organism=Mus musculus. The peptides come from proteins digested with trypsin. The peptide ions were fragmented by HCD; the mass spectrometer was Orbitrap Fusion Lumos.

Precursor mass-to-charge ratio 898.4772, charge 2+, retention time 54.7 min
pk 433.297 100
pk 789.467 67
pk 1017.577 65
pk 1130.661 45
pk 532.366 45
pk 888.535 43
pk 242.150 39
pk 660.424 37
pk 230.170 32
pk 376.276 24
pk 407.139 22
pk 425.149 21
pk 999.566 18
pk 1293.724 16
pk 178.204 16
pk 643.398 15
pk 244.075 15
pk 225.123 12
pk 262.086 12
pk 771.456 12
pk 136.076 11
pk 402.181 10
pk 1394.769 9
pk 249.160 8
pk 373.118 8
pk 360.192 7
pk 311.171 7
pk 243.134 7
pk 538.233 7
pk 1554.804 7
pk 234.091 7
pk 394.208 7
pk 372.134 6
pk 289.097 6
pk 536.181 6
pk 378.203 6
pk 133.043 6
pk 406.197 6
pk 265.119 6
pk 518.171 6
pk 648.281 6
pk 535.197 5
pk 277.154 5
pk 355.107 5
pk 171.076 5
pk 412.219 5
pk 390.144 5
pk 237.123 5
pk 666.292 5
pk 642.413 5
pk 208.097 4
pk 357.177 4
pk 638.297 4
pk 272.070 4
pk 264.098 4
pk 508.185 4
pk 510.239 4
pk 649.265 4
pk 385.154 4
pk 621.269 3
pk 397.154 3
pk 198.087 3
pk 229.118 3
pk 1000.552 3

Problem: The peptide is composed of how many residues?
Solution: Peptide length = 13 residues.

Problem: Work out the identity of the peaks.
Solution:
376.276 → y1
433.297 → y2
532.366 → y3
660.424 → y4
789.467 → y5
888.535 → y6
1017.577 → y7
1130.661 → y8
1293.724 → y9
1394.769 → y10
1554.804 → y11
242.150 → b2
402.181 → b3
666.292 → b5
642.413 → y4-H2O
643.398 → y4-NH3
771.456 → y5-H2O
999.566 → y7-H2O
1000.552 → y7-NH3
225.123 → b2-NH3
385.154 → b3-NH3
648.281 → b5-H2O
649.265 → b5-NH3
638.297 → a5
229.118 → internal EV
234.091 → internal C(+57.02)T-CO
237.123 → internal TY-CO
243.134 → internal IE
244.075 → internal C(+57.02)T-H2O
249.160 → internal YI-CO
262.086 → internal C(+57.02)T
265.119 → internal TY
277.154 → internal YI
289.097 → internal QC(+57.02)
357.177 → internal VEQ
360.192 → internal TYI-H2O
372.134 → internal QC(+57.02)T-H2O
378.203 → internal TYI
390.144 → internal QC(+57.02)T
406.197 → internal YIE
407.139 → internal C(+57.02)TY-H2O
425.149 → internal C(+57.02)TY
538.233 → internal C(+57.02)TYI
133.043 → imm. C(cam)
136.076 → imm. Y
230.170 → whole tag

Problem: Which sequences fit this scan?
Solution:
#1 LQC(+57.02)TYIEVEQVGK(+229.16) | 0.99